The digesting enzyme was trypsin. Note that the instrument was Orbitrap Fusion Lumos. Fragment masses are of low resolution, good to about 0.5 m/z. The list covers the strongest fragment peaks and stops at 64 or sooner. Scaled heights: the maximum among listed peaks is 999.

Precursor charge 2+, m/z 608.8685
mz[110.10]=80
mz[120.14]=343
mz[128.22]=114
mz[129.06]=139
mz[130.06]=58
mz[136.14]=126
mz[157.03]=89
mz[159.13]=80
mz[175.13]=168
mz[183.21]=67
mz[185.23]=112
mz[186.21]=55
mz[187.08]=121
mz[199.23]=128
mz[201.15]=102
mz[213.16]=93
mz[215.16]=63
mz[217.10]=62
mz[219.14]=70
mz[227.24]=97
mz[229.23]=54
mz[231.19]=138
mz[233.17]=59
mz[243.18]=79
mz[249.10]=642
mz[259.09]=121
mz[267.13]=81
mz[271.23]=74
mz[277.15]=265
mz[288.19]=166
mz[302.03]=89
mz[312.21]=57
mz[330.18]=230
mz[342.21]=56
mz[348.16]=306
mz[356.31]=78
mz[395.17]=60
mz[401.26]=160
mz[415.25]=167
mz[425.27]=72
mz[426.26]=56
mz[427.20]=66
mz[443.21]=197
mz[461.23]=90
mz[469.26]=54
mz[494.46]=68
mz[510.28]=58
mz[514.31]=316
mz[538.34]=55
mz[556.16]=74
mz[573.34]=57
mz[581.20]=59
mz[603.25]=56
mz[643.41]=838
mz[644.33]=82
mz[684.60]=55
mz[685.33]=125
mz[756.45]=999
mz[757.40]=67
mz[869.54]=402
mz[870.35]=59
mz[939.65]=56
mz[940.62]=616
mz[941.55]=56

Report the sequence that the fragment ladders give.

The precursor ion (m/z 608.8685, charge 2+) has a neutral mass of 1215.722 Da.

The y ions, taken from the C-terminus, build up from water plus a proton (19.018):
y1 175.13: +156.11 = R
y2 288.19: +113.06 = L/I
y3 401.26: +113.07 = L/I
y4 514.31: +113.05 = L/I
y5 643.41: +129.10 = E
y6 756.45: +113.04 = L/I
y7 869.54: +113.09 = L/I
y8 940.62: +71.08 = A
End of the y ladder to MH+: 276.11 = possibly E + F, or E + M(+15.99), or L/I + Y

b ladder, starting at 1.007 for a proton, read from the N-terminus:
b2 277.15: +276.14 = possibly E + F, or E + M(+15.99), or L/I + Y
b3 348.16: +71.01 = A
b4 461.23: +113.07 = L/I

Reading, N- to C-terminus: [276.14 Da]ALLELLLR (unresolved stretches are given as masses). L is written for L/I.

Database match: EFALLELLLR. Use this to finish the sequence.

The gap of 276.14 is EF, calculated 276.111.
Whole peptide: calculated 1215.723 Da, measured 1215.722.

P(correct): 99%
Peak labels:
- 756.45: y6
- 643.41: y5
- 249.10: a2
- 940.62: y8
- 869.54: y7
- 120.14: imm F
- 514.31: y4
- 348.16: b3
- 277.15: b2
- 330.18: b3-H2O
- 443.21: b4-H2O
- 175.13: y1
- 288.19: y2
- 401.26: y3
- 685.33: b6-H2O
- 259.09: b2-H2O
- 461.23: b4
- 157.03: y1-H2O
- 644.33: y5 M+1
- 271.23: y2-NH3
- 757.40: y6 M+1
- 870.35: y7 M+1
- 941.55: y8 M+1